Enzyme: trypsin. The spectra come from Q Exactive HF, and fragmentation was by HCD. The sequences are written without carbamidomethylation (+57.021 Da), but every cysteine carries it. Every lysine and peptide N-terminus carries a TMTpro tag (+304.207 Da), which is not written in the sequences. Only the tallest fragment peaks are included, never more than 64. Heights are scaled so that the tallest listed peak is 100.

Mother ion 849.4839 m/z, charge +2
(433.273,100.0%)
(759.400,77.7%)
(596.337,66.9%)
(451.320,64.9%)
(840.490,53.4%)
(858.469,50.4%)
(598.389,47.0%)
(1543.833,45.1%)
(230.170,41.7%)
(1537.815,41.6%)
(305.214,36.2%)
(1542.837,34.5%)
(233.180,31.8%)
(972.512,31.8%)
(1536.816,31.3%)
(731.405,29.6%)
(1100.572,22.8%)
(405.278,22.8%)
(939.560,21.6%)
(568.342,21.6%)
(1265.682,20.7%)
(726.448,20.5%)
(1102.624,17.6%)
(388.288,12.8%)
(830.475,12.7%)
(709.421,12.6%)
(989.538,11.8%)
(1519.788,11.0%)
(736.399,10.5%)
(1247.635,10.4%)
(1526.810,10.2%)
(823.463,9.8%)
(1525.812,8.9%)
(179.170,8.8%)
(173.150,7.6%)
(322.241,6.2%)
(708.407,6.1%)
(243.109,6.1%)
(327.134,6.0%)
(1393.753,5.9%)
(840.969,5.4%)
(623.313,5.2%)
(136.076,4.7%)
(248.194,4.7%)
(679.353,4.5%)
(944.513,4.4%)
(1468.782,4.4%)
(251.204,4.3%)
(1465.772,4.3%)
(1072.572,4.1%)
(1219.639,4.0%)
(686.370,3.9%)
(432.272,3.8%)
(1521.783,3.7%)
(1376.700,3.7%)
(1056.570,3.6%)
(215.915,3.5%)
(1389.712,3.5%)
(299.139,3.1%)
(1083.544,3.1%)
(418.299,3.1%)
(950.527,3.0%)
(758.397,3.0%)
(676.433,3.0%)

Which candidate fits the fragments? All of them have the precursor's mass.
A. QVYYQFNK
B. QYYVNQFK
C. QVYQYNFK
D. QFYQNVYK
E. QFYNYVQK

B, peptide QYYVNQFK. The matched b and y ions number 6 for A, 14 for B, 7 for C, 4 for D and 4 for E.

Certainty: 99%
Identified fragments: 136.076 = immonium Y; 243.109 = int NQ; 299.139 = int YY-CO; 305.214 = tag ion; 327.134 = int YY; 405.278 = a1; 433.273 = b1; 451.320 = y1; 568.342 = a2; 596.337 = b2; 598.389 = y2; 709.421 = y3-NH3; 726.448 = y3; 731.405 = a3; 759.400 = b3; 823.463 = y4-NH3; 830.475 = a4; 840.490 = y4; 840.969 = precursor-NH3^2; 858.469 = b4; 939.560 = y5; 944.513 = a5; 972.512 = b5; 1072.572 = a6; 1083.544 = b6-NH3; 1100.572 = b6; 1102.624 = y6; 1219.639 = a7; 1247.635 = b7; 1265.682 = y7